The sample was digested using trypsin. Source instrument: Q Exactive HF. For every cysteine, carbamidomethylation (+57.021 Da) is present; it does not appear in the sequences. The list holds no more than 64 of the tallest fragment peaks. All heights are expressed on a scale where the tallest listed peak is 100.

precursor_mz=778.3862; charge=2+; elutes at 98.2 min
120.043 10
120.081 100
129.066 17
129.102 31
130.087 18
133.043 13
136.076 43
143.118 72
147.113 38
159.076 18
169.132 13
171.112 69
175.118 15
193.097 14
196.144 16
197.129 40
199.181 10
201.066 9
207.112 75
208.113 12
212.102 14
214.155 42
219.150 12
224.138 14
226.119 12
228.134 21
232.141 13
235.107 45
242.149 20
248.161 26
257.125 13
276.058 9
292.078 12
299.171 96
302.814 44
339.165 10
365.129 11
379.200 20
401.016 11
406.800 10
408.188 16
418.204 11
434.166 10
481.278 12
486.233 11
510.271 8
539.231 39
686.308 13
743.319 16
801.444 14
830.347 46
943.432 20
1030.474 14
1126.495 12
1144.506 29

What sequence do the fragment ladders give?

Given a precursor m/z of 778.3862 and a charge of 2+, the neutral mass equals 1554.758 Da.

y ions read from the C-terminal end; the starting point is water plus a proton (19.018):
y1 147.113: +128.095 = K
y2 248.161: +101.048 = T
y3 379.200: +131.039 = M
y4 539.231: +160.031 = C(+57.02)
y5 686.308: +147.077 = F
y6 743.319: +57.011 = G
y7 830.347: +87.028 = S
y8 943.432: +113.085 = L/I
y9 1030.474: +87.042 = S
y10 1144.506: +114.032 = N
Taking the last y ion from MH+ leaves 411.26 = an unassigned stretch

Stepping through the b ions from the N-terminus, beginning from a proton (1.007):
b2 171.112: +170.105 = a gap that fits A + V, or G + L/I (order open)
b3 299.171: +128.059 = Q

The complement of y 1144.506 lies 113.10 from b 299.171: L/I

So far the sequence reads [gap 170.105]QLNSLSGFCMTK, with masses in place of the unread parts. Leu and Ile weigh the same, so both are written L.

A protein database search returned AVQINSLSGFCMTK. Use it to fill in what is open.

AV accounts for the 170.105 gap (calc. 170.106).
The whole peptide comes to 1554.753 Da, against 1554.758 measured.

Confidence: 99%
Labelled peaks: 120.081 is Imm-F; 129.102 is y1-H2O; 130.087 is y1-NH3; 133.043 is Imm-C(cam); 143.118 is a2; 147.113 is y1; 171.112 is b2; 214.155 is QI-CO internal; 228.134 is VQ internal; 242.149 is QI internal; 248.161 is y2; 292.078 is CM internal; 299.171 is b3; 365.129 is GFC internal; 379.200 is y3; 539.231 is y4; 686.308 is y5; 743.319 is y6; 830.347 is y7; 943.432 is y8; 1030.474 is y9; 1126.495 is y10-H2O; 1144.506 is y10